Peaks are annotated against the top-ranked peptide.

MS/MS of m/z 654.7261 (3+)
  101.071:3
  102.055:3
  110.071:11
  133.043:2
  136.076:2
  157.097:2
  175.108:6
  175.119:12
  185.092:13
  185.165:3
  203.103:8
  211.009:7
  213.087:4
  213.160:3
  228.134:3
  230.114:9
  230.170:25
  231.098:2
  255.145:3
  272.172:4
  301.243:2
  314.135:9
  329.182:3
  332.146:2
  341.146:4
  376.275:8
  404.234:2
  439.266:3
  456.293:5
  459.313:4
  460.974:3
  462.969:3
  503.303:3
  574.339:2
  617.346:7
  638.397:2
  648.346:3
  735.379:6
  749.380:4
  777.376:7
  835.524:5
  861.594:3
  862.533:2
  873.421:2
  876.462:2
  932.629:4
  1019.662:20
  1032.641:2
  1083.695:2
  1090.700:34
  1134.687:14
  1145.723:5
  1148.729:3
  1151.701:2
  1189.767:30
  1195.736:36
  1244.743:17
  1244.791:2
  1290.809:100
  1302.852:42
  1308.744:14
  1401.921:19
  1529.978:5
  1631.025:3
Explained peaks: y1+ +K(+229.16) (376.28) | y3+ +QK(+229.16) (861.59) | y4+ +A (932.63) | y5+ +S (1019.66) | y6+ +A (1090.70) | y7+ +V (1189.77) | y8+ +L (1302.85) | y9+ +V (1401.92) | y10+ +Q (1529.98) | y11+ +T (1631.03) | b2+ +TT (203.10) | b3+ +E (332.15) | b2-H2O+ (185.09) | b3-H2O+ (314.14) | a2+ (175.11) | int. ASA (230.11) | int. TQV (329.18) | Imm-Q (101.07) | Imm-E (102.06) | tag ion (230.17)
Proposed peptide: TTETQVLVASAQK(+229.16)K(+229.16) (firm, 99%)
Elemental formula: C80[13C]8H154N20[15N]2O27; Calculated mass: 1961.1563 Da; Precursor error: +0.1 ppm; Matched intensity: 43%; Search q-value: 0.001; Taxon: Homo sapiens; Precursor neutral mass: 1961.156 Da; Residues the ladder does not order: Q12-K13

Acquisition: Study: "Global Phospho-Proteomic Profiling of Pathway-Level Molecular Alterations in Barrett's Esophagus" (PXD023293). Derived from Homo sapiens. Conditions of this sample: material: esophageal biopsy; multiplexed: Barrett's esophagus, paired adjacent normal and non-Barrett's control biopsies. Peptides were produced with trypsin as the protease. The instrument in this experiment was Q Exactive HF-X. Where isotope peaks gave a fragment's charge, it was converted to its singly charged m/z.